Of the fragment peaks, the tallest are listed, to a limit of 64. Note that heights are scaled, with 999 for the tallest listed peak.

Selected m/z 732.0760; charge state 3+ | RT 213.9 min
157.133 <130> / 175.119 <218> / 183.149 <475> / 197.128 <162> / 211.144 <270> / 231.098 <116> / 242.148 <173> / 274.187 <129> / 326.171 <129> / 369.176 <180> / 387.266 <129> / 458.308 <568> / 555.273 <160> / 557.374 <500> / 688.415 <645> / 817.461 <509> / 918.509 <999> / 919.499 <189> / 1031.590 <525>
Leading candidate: ADIPIVGPVDSVLTEMVAIVR
Confidence: 90%
Not ruled out: none close
Mods: none
Error: -0.8 ppm
Explained intensity: 89%
From protein: Acetolactate synthase (ilvI, Q9HVA0)
Position in protein: 316-336
Organism: Pseudomonas aeruginosa
Observed mass: 2193.206 Da
Interpreted peaks:
157.133 <130> ? / 175.119 <218> y1 / 183.149 <475> internal IP-CO / 197.128 <162> internal PV / 211.144 <270> internal IP / 231.098 <116> internal TE / 242.148 <173> ? / 274.187 <129> y2 / 326.171 <129> internal DIP / 369.176 <180> internal GPVD / 387.266 <129> y3 / 458.308 <568> y4 / 555.273 <160> ? / 557.374 <500> y5 / 688.415 <645> y6 / 817.461 <509> y7 / 918.509 <999> y8 / 919.499 <189> ? / 1031.590 <525> y9

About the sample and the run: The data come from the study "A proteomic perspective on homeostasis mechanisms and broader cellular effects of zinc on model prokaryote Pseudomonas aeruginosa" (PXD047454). The sample analysed here came from Pseudomonas aeruginosa PAO1. Cell pellets lysed in HEPES/SDS, benzonase, DTT/iodoacetamide, magnetic bead (SP3-like) clean-up, trypsin digestion; C18 nanoLC 240-min gradient on Q Exactive, DDA top10 and DIA 24 m/z windows. Conditions of this sample: material: cells; medium: M9 minimal medium; time: 16 h (mid-log phase). The digest was prepared with trypsin. Analysis was carried out on Q Exactive.